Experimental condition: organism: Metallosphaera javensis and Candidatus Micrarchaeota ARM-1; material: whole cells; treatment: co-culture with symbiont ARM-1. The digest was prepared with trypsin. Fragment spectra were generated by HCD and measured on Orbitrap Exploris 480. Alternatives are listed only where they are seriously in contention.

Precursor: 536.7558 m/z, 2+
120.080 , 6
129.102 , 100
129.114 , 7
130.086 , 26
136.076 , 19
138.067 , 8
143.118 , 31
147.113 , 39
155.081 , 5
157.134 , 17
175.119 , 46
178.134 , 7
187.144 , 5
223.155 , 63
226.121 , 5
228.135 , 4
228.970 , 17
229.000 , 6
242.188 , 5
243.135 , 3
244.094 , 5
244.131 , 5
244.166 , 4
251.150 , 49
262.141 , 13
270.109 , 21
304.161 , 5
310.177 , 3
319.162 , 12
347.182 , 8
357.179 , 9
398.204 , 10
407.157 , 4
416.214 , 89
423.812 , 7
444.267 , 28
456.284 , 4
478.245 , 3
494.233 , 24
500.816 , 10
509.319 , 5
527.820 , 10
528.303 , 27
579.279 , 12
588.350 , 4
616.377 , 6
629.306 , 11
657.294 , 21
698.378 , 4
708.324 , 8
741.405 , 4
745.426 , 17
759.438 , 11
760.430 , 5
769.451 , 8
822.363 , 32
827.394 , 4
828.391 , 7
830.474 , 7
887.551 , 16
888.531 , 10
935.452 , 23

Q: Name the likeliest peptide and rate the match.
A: {"HLNEYPGDK": "99%"}

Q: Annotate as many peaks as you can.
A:
m/z 147.11: y1
m/z 262.14: y2
m/z 319.16: y3
m/z 416.21: y4
m/z 579.28: y5
m/z 708.32: y6
m/z 822.36: y7
m/z 935.45: y8
m/z 251.15: b2
m/z 494.23: b4
m/z 657.29: b5
m/z 129.10: y1-H2O
m/z 130.09: y1-NH3
m/z 244.13: y2-H2O
m/z 398.20: y4-H2O
m/z 347.18: b3-H2O
m/z 223.16: a2
m/z 629.31: a5
m/z 155.08: int PG
m/z 228.14: int LN
m/z 244.09: int NE
m/z 270.11: int PGD
m/z 357.18: int LNE
m/z 407.16: int NEY
m/z 136.08: imm Y

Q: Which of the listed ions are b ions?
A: b2, b4 and b5.

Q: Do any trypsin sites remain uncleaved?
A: Zero.

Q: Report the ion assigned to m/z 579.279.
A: The identity of the m/z 579.279 peak is y5: the last 5 residues (YPGDK), charge 1+.

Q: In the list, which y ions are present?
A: y1, y2, y3, y4, y5, y6, y7 and y8.